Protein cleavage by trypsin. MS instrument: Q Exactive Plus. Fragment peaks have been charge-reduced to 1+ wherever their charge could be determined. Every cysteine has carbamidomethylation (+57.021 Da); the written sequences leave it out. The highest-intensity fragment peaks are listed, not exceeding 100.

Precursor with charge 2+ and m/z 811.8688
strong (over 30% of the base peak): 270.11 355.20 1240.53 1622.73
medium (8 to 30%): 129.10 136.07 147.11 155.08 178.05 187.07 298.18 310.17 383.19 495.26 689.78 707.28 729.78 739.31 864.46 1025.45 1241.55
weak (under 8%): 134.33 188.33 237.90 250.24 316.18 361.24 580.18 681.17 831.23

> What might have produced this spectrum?
PGDISQSQADEANYK, probability 99%

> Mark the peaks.
129.10: y1-18
136.07: imm Y
147.11: y1
155.08: b2
187.07: internal AD
270.11: b3
310.17: y2
355.20: a4
383.19: b4
495.26: y4
1025.45: y9
1240.53: y11
1622.73: prec

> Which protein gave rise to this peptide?
Type IX secretion system protein PorV domain-containing protein (SAMN05444388_101379, A0A1M5GEL9), residues 279 to 293.

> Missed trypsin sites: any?
No.